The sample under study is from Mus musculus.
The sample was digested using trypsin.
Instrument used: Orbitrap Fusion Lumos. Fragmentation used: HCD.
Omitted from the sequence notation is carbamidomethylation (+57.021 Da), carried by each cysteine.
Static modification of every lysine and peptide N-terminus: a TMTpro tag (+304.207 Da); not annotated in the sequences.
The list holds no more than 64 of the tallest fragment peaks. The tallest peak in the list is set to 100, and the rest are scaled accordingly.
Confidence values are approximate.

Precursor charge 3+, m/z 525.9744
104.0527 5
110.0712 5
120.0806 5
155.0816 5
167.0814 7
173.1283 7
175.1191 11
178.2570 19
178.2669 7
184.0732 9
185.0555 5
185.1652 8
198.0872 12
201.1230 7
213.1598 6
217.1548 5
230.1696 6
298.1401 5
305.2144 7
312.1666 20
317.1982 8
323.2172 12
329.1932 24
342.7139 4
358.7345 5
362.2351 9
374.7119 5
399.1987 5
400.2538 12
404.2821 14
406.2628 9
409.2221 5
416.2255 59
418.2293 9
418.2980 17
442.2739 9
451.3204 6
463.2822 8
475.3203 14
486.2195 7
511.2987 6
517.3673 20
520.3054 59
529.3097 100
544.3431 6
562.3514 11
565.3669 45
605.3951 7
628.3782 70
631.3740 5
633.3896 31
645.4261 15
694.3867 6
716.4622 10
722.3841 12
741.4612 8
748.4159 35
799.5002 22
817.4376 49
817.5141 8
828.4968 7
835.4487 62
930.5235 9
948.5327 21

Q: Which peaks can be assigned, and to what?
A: 175.1191 [y1], 329.1932 [y3], 416.2255 [y4], 529.3097 [y5], 628.3782 [y6], 741.4612 [y7], 828.4968 [y8], 406.2628 [b1], 463.2822 [b2], 520.3054 [b3], 633.3896 [b4], 748.4159 [b5], 835.4487 [b6], 948.5327 [b7], 312.1666 [y3-NH3], 399.1987 [y4-NH3], 511.2987 [y5-H2O], 817.4376 [b6-H2O], 930.5235 [b7-H2O], 605.3951 [a4], 155.0816 [internal PG], 173.1283 [internal SL-CO], 185.1652 [internal LV-CO], 201.1230 [internal SL], 213.1598 [internal LV], 305.2144 [cleaved tag]

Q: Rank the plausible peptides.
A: TGGLDSLVLSPGR (99%)

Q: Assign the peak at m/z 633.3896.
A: Peak m/z 633.3896 -> b4: the first 4 residues (TGGL), charge 1+.

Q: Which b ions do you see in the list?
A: b1, b2, b3, b4, b5, b6 and b7.

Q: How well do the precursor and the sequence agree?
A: Expected m/z 525.9724; deviation +3.9 ppm.